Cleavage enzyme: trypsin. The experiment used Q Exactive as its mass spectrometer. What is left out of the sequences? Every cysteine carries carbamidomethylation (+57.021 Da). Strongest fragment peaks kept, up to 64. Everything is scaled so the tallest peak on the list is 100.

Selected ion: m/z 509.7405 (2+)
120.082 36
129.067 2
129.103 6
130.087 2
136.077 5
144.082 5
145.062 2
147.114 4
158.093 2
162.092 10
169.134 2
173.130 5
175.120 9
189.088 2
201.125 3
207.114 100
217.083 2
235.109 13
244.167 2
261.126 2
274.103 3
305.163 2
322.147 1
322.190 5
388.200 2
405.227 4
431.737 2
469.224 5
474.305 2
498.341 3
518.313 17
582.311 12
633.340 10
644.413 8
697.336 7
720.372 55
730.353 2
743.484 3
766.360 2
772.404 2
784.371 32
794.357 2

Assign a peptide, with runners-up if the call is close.
SFSDIM[+15.9949]FR
Confidence: secure, 99%

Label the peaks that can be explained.
175.120 = y1, 322.190 = y2, 469.224 = y3, 582.311 = y4, 697.336 = y5, 784.371 = y6, 235.109 = b2, 158.093 = y1-NH3, 305.163 = y2-NH3, 405.227 = y3-CH4SO, 518.313 = y4-CH4SO, 633.340 = y5-CH4SO, 720.372 = y6-CH4SO, 766.360 = y6-H2O, 207.114 = a2, 261.126 = internal-IM[+15.9949], 120.082 = immonium F

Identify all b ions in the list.
b2.

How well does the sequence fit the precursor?
Calculated m/z 509.7368 implies an error of +7.3 ppm.

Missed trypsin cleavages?
No missed cleavages.